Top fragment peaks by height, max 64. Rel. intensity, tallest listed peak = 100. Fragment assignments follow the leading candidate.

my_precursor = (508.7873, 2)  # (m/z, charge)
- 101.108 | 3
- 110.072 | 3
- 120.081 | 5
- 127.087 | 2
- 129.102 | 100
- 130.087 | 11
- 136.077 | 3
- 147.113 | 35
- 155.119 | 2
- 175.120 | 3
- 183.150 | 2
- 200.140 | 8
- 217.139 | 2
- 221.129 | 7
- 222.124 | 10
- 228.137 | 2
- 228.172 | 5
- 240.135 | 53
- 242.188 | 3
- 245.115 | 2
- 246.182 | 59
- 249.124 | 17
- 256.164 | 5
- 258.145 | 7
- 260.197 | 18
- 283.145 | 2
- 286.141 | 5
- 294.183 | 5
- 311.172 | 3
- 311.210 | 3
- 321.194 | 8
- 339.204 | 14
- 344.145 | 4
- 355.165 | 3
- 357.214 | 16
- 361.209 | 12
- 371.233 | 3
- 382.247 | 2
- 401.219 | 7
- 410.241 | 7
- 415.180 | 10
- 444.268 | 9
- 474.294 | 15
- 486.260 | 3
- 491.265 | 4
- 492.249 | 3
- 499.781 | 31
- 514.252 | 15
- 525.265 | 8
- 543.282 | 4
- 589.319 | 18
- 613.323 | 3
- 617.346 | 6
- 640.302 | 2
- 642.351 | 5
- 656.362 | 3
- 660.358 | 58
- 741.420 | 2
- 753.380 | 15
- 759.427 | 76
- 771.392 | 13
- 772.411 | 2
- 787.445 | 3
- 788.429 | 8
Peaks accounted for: 147.113 [y1], 246.182 [y2], 361.209 [y3], 474.294 [y4], 589.319 [y5], 660.358 [y6], 759.427 [y7], 444.268 [y8 2+], 258.145 [b2], 357.214 [b3], 543.282 [b5], 656.362 [b6], 771.392 [b7], 129.102 [y1-H2O], 130.087 [y1-NH3], 228.172 [y2-H2O], 642.351 [y6-H2O], 741.420 [y7-H2O], 240.135 [b2-H2O], 339.204 [b3-H2O], 410.241 [b4-H2O], 525.265 [b5-H2O], 753.380 [b7-H2O], 499.781 [p-H2O 2+], 286.141 [internal VAD], 344.145 [internal DID], 415.180 [internal ADID], 101.108 [immonium K]
Possible identities:
1. EKVADIDVK, 99%
Modifications: none | Elemental formula: C44H77N11O16 | Error: +5.0 ppm | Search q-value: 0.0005 | Taxon: Methanococcus maripaludis | Cleavage: one end was not made by the enzyme | Order not shown by the fragments: none

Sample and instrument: Species listed for the study: Nitratidesulfovibrio vulgaris str. Hildenborough and Methanococcus maripaludis S2. Sample details: treatment: monoculture; material: whole cells; medium: CCMA medium, anaerobic, 37 °C; time: stationary phase. Digestion of the proteins employed trypsin. Spectra were recorded on Orbitrap Exploris 480 using HCD fragmentation.